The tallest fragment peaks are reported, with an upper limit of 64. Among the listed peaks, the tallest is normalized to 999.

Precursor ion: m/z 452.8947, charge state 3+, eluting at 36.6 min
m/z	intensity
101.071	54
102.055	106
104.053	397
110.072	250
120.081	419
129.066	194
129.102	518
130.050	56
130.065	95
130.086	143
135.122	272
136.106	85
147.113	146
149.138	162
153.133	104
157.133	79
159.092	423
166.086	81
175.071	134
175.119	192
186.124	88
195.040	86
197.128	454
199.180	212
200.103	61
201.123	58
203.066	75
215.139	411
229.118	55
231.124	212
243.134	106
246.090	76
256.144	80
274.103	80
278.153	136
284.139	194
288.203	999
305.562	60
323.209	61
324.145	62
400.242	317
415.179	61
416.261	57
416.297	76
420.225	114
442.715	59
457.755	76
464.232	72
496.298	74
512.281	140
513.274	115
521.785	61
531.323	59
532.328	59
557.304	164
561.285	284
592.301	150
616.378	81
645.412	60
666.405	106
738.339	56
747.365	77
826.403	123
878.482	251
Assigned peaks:
- y(1) +K, 147.113
- y(2) +M, 278.153
- y(3) +W, 464.232
- y(4) +P, 561.285
- y(5) +W, 747.365
- y(6)++ +H, 442.715
- b(2) +MN, 246.090
- y(1)-H2O, 129.102
- y(1)-NH3, 130.086
- b(5)-H2O, 592.301
- int. PWM, 415.179
- imm. M, 104.053
- imm. H, 110.072
- imm. W, 159.092
Proposed peptide: MNVKHWPWMK
Confidence: 99%
PTMs: none
Chemical formula: C64H93N17O12S2
Precursor error: -0.6 ppm
Share of listed intensity explained: 27%
Bonds covered: 7 of 9
Precursor neutral mass: 1355.662 Da
Specificity: one end was not made by the enzyme
Residues the ladder does not order: M1-N2, V3-K4

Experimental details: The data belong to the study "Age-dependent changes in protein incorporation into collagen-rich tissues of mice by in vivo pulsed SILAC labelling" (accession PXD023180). In terms of species, the sample is from Mus musculus. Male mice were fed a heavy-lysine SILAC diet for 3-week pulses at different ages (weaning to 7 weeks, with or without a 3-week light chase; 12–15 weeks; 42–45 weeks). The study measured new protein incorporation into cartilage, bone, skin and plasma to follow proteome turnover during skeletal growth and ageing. Bone/cartilage: DTT/IAA, 4 M GuHCl, trypsin; plasma and cryomilled skin: urea/SDS extraction, methanol/chloroform precipitation, trypsin; C18 SPE. Nano-LC (50 cm EASY-Spray, 60 min gradient) on Orbitrap Fusion Lumos or Q Exactive HF. Recorded for this sample: treatment: pulsed SILAC heavy lysine diet. Digestion was done with trypsin. Frag. method: HCD.